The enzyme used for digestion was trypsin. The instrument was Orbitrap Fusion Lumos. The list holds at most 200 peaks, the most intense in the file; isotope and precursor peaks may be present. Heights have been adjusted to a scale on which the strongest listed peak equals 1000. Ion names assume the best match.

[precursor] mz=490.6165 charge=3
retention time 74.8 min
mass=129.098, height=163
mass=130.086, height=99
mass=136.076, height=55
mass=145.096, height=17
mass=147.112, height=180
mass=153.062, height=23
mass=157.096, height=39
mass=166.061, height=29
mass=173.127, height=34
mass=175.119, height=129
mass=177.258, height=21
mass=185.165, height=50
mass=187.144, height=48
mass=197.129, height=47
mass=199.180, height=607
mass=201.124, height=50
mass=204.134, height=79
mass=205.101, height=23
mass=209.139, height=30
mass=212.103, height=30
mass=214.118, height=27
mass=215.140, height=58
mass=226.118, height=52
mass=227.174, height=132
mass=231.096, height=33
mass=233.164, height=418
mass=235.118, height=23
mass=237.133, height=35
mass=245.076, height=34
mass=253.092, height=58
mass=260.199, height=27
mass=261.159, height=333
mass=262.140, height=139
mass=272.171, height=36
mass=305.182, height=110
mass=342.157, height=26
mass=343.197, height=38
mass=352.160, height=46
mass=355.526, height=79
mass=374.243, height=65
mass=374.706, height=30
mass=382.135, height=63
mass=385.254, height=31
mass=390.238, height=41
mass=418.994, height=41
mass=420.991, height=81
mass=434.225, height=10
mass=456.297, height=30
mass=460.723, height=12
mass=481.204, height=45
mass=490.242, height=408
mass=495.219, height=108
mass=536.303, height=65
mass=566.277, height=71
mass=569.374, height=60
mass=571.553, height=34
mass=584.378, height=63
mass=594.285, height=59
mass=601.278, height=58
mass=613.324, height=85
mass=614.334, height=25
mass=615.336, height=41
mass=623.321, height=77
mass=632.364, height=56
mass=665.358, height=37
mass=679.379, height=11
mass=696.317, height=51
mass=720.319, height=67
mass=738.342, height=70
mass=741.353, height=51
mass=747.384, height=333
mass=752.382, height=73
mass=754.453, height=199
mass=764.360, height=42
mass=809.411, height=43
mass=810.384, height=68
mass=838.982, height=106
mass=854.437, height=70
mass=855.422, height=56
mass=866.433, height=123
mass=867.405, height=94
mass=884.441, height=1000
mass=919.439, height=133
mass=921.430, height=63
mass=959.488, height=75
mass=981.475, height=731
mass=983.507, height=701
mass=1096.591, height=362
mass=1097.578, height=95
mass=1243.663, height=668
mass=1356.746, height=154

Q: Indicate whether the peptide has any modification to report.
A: None to report.

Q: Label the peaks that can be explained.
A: 147.112 y1+, 262.140 y2+, 390.238 y3+, 632.364 y5+, 747.384 y6+, 884.441 y7+, 983.507 y8+, 1096.591 y9+, 1243.663 y10+, 1356.746 y11+, 227.174 b2+, 374.243 b3+, 130.086 y1-NH3+, 615.336 y5-NH3+, 866.433 y7-H2O+, 867.405 y7-NH3+, 613.324 y10-H2O++, 199.180 a2+, 209.139 internal VH-CO, 233.164 internal IF-CO, 237.133 internal VH, 245.076 internal DE, 253.092 internal HD, 261.159 internal IF, 352.160 internal VHD, 382.135 internal HDE, 481.204 internal VHDE, 495.219 internal HDEL

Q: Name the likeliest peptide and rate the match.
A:
  IIFLVHDELKDK [99%]

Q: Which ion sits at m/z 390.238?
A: It is y3+ at m/z 390.238: the last 3 residues (KDK), charge 1+.

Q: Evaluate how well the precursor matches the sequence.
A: Computed m/z 490.6169, giving -0.9 ppm error.

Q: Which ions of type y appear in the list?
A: y1, y2, y3, y5, y6, y7, y8, y9, y10 and y11.

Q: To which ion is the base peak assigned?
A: The peak at m/z 884.441 is assigned to y7+, which represents the last 7 residues (HDELKDK), charge 1+.